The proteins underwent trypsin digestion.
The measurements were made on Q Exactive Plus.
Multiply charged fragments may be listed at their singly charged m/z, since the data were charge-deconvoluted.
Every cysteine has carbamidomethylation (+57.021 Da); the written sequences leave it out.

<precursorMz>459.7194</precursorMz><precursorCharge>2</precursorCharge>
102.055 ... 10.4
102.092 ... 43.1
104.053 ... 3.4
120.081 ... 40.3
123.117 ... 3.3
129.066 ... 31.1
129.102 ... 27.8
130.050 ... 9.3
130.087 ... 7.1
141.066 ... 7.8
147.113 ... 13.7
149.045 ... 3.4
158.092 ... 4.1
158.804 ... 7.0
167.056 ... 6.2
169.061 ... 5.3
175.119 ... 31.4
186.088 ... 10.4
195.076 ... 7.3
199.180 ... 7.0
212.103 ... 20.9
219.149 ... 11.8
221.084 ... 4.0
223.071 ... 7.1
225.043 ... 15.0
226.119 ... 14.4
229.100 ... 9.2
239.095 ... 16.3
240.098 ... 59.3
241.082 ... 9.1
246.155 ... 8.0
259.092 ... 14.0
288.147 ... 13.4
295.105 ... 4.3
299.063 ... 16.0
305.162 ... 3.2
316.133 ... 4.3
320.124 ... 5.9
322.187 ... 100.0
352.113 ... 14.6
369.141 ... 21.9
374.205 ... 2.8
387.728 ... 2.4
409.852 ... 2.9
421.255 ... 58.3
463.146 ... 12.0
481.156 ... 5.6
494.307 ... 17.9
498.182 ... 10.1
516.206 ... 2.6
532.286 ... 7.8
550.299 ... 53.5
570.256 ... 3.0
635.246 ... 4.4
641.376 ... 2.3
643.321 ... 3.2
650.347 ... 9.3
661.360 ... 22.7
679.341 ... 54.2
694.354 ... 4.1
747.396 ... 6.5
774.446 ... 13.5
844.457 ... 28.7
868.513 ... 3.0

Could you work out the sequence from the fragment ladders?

Neutral mass 917.424 Da (precursor m/z 459.7194, 2+).

The y ladder begins at 19.018 (water plus a proton) and is read from the C-terminus:
y1 175.119: +156.101 = R
y2 322.187: +147.068 = F
y3 421.255: +99.068 = V
y4 550.299: +129.044 = E
y5 679.341: +129.042 = E
Taking the last y ion from MH+ leaves 239.09 = an unassigned stretch

b fragments, read from the N-terminus, starting with one proton (1.007):
b? 240.098: +239.091 = an unassigned stretch
b? 369.141: +129.043 = E
b? 498.182: +129.041 = E
From the end of the b ladder to the whole peptide (MH+, less water): 402.24 = an unassigned stretch

Partial sequence: [239.091]EEVFR.

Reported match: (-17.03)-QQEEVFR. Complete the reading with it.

239.091 = (-17.03)-QQ (calculated 239.091)
Peptide mass: 917.424 Da (calculated).

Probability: 0.99
Annotated peaks: 175.119: y1 +R, 322.187: y2 +F, 421.255: y3 +V, 550.299: y4 +E, 679.341: y5 +E, 240.098: b2 +(-17.03)-QQ, 369.141: b3 +E, 498.182: b4 +E, 158.092: y1-NH3, 305.162: y2-NH3, 532.286: y4-H2O, 223.071: b2-NH3, 352.113: b3-NH3, 481.156: b4-NH3, 212.103: a2, 241.082: internal EE-H2O, 259.092: internal EE, 102.055: imm. E, 120.081: imm. F